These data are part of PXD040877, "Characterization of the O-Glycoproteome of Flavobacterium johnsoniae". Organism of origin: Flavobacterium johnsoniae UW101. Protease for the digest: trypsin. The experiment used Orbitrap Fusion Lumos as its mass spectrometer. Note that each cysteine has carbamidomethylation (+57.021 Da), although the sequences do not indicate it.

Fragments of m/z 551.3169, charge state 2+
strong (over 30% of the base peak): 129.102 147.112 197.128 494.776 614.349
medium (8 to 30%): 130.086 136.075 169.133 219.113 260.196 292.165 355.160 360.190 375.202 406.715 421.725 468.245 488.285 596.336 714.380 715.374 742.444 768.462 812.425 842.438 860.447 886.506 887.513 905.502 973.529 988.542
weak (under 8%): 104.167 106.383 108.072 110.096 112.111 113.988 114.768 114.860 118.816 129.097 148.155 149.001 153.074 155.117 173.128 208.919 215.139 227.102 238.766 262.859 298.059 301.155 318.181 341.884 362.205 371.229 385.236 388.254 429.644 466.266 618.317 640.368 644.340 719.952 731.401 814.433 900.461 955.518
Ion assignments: no ion series assigned
Match: no confident match